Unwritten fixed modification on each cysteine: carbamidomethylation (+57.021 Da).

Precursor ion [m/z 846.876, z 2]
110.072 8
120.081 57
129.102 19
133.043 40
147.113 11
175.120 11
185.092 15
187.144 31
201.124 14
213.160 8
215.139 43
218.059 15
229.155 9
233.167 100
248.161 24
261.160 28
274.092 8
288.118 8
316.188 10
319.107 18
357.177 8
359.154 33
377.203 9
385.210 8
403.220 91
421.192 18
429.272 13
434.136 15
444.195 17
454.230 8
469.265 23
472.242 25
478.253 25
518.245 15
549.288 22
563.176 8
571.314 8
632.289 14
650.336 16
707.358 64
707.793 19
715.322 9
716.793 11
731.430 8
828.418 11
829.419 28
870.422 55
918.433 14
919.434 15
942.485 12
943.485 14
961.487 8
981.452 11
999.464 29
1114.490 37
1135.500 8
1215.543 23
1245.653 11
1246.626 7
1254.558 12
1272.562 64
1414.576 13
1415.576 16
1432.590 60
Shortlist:
1. FICGTDEYGTATETK [0.99]
Modifications: only the fixed ones
Formula: C72H109N17O28S
Bonds covered: 13 of 14
Neutral mass: 1691.737 Da
Peptide ends: one end was not made by the enzyme
Fragment matches: imm. F (120.081); y1-H2O (129.102); imm. C(cam) (133.043); y1 (147.113); int CG (218.059); a2 (233.167); y2 (248.161); b2 (261.160); int CGT (319.107); y3 (377.203); b3 (421.192); int CGTD (434.136); y4 (478.253); y5 (549.288); y6 (650.336); y7 (707.358); y13-H2O 2+ (707.793); y13 2+ (716.793); y8 (870.422); y9-H2O (981.452); y9 (999.464); y10 (1114.490); y11 (1215.543); y12-H2O (1254.558); y12 (1272.562); y13-H2O (1414.576); y13-NH3 (1415.576); y13 (1432.590)

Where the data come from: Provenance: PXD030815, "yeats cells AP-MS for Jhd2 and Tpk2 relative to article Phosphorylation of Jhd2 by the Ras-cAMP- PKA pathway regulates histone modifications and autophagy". Taxonomy: Saccharomyces cerevisiae. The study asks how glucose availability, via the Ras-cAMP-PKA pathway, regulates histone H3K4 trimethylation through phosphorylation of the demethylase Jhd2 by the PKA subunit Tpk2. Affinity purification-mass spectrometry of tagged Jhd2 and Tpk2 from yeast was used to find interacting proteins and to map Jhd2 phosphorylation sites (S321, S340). The sample: material: affinity-purified protein complexes from cell lysate; medium: YPD rich medium; time: grown to OD600 1.0; extract: anti-FLAG or IgG bead affinity purification, on-bead trypsin digest. Proteolysis was carried out with trypsin. Tandem mass spectra were obtained on Q Exactive HF by means of HCD fragmentation.